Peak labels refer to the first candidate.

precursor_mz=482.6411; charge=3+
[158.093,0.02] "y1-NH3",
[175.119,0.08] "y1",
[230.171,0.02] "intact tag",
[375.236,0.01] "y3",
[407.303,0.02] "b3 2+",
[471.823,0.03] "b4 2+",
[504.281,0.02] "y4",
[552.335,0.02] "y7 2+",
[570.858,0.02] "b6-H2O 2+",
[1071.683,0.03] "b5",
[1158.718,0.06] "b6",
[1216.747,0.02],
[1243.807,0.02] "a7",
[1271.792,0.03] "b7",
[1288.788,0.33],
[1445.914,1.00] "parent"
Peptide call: [TMT6plex]-LK[TMT6plex]LEESLR - high
PTMs: a TMT 6/10/11-plex tag on the N-terminus and a TMT 6/10/11-plex tag on K2; Matched intensity: 80%; Bonds covered: 6 of 7; Protein match: ATP-sensitive inward rectifier potassium channel 10 (Kcnj10, Q9JM63); Protein positions: 355-362; Taxon: Mus musculus; Neutral mass: 1444.901 Da; Order not fixed by the main ion series: K2-L3

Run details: Origin (species): Mus musculus. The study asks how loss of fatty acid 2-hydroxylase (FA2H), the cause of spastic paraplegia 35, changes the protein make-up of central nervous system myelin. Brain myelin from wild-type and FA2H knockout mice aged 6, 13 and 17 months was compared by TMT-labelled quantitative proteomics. Experimental condition: material: brain myelin; mixed conditions: wild type and FA2H knockout at 6, 13 and 17 months. Proteolysis: trypsin. MS/MS acquired on LTQ Orbitrap Velos. Fragment peaks have been charge-reduced to 1+ wherever their charge could be determined.